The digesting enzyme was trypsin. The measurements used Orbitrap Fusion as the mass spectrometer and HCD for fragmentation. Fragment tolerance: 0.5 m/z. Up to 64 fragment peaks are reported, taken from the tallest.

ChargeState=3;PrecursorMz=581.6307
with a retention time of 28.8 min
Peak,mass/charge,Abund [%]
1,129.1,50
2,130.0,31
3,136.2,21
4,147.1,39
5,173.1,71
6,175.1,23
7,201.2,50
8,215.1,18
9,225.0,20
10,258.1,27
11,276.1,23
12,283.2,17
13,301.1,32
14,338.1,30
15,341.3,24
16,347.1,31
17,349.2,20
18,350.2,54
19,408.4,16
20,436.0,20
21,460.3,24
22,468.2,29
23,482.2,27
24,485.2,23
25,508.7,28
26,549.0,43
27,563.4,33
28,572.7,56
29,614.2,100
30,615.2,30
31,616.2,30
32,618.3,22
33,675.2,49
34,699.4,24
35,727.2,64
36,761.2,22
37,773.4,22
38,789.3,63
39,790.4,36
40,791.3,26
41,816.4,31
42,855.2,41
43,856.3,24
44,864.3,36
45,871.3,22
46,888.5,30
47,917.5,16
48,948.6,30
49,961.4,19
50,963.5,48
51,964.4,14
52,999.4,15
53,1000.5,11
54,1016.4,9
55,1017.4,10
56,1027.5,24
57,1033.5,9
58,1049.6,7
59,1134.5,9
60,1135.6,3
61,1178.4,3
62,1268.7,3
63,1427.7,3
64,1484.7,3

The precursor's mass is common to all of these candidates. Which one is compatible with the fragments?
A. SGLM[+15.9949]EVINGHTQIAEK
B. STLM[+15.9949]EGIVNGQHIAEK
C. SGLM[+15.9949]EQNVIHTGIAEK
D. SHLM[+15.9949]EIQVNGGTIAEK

D = SHLM[+15.9949]EIQVNGGTIAEK.

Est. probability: 99%
Peaks accounted for: {"y1": 147.1, "y2": 276.1, "y3": 347.1, "y4": 460.3, "y6": 618.3, "y7": 675.2, "y8": 789.3, "y9": 888.5, "y10": 1016.4, "y10^2+": 508.7, "b2": 225.0, "b3": 338.1, "b4": 485.2, "b5": 614.2, "b6": 727.2, "b7": 855.2, "b10^2+": 563.4, "y2-H2O": 258.1, "y9-NH3": 871.3, "y10-NH3": 999.4, "b5 13C": 615.2, "y8 13C": 790.4, "b7 13C": 856.3, "y10-NH3 13C": 1000.5}